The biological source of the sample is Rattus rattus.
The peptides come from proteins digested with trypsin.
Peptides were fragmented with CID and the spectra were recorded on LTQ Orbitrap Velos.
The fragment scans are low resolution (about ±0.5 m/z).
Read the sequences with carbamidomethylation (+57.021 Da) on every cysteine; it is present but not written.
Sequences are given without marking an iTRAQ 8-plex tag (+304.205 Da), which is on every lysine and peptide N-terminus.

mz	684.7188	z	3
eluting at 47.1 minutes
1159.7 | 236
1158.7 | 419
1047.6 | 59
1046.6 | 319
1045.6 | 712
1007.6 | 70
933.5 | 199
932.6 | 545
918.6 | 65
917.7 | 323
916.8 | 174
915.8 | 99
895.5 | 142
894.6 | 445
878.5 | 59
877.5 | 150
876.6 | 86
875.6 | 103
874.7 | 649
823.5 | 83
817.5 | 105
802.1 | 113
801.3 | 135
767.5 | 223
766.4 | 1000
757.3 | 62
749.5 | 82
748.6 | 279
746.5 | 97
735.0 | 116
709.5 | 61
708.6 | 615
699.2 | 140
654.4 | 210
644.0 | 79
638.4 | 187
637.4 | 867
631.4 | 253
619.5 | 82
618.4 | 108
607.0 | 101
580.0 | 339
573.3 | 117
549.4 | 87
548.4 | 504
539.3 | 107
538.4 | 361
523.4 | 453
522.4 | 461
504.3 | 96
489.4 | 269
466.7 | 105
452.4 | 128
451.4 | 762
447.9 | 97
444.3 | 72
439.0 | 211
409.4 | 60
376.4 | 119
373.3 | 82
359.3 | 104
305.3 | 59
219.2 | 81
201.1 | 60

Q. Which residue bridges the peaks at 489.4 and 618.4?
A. The match is glutamate (E): gap 129.0, residue mass 129.0.

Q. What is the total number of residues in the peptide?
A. 13 residues long.

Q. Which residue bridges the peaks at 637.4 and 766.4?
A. Subtraction gives 129.0, which matches the residue mass of glutamate (E) (129.0).

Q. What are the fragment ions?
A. 451.4 is y1 +K | 522.4 is y2 +A | 637.4 is y3 +D | 766.4 is y4 +E | 894.6 is y5 +Q | 447.9 is y5²⁺ | 1007.6 is y6 +L | 376.4 is b1 +A | 489.4 is b2 +I | 618.4 is b3 +E | 746.5 is b4 +Q | 817.5 is b5 +A | 409.4 is b5²⁺ | 932.6 is b6 +D | 466.7 is b6²⁺ | 1045.6 is b7 +L | 1158.7 is b8 +L | 580.0 is b8²⁺ | 644.0 is b9²⁺ +Q | 708.6 is b10²⁺ +E | 877.5 is y5-NH3 | 504.3 is y6²⁺ or y2-H2O | 452.4 is y1 isotope | 638.4 is y3 isotope | 767.5 is y4 isotope | 878.5 is y5-NH3 isotope | 895.5 is y5 isotope | 933.5 is b6 isotope | 1046.6 is b7 isotope | 1159.7 is b8 isotope

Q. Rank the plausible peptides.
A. AIEQADLLQEDAK (very high, 99%)

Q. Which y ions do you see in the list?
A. y1, y2, y3, y4, y5 and y6.

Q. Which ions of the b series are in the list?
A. b1, b2, b3, b4, b5, b6, b7, b8, b9 and b10.